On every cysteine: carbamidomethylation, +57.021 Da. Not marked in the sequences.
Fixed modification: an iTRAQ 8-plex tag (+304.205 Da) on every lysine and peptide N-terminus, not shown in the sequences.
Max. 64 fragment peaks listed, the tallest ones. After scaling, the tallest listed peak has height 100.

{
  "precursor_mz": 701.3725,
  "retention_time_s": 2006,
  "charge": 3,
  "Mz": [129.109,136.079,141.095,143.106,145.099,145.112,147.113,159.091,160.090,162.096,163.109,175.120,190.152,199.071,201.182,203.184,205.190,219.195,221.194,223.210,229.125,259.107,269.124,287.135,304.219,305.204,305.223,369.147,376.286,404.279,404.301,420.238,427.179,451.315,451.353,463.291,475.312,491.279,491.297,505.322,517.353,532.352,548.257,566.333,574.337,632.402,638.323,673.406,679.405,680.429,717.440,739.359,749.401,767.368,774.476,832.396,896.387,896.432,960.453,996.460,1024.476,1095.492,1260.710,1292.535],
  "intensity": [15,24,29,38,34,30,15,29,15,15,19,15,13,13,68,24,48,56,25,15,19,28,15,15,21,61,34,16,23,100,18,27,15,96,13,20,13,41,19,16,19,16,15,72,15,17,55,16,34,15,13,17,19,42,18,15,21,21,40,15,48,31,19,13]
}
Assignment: WM[Oxidation]EEQAQSLIDK (99%)
Molecular formula: C78[13C]14H148N22[15N]2O29S | Calculated monoisotopic mass: 2101.0975 Da | Mass error: -0.9 ppm | Bond coverage: 7 of 11 | Precursor neutral mass: 2101.096 Da
Labelled peaks:
159.091 → Imm-W
451.315 → y1
463.291 → a1
491.297 → b1
566.333 → y2
638.323 → b2
739.359 → a3
767.368 → b3
1024.476 → b5
1095.492 → b6

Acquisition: Sampled organism(s): Felis catus. Proteolysis was carried out with trypsin. The instrument was TripleTOF 5600.